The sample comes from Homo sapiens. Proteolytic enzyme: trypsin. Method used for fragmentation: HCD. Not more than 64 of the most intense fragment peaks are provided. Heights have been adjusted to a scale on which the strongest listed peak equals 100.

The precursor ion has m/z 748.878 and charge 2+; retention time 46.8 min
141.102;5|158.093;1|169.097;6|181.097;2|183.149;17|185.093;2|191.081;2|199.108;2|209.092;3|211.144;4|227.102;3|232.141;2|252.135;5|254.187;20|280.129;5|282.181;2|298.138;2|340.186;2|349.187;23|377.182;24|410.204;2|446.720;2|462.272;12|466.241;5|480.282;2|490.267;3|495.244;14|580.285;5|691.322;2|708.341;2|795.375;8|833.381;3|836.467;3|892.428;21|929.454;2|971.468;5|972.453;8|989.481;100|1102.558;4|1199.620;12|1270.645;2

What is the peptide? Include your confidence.
EPAPLPPSQNSFGR, firm, 99%

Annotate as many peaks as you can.
  989.481 y9
  377.182 b4-H2O
  892.428 y8
  183.149 internal PL-CO
  495.244 y9++
  1199.620 y11
  972.453 y9-NH3
  795.375 y7
  169.097 internal PA
  971.468 y9-H2O
  580.285 y5
  141.102 internal PA-CO
  280.129 b3-H2O
  466.241 y4
  211.144 internal PL
  1102.558 y10
  490.267 b5-H2O
  227.102 b2
  209.092 b2-H2O
  1270.645 y12
  282.181 internal APL
  199.108 a2
  410.204 internal PPSQ
  708.341 y6
  446.720 y8++
  232.141 y2
  185.093 internal PS
  691.322 y6-NH3
  298.138 b3
  158.093 y1-NH3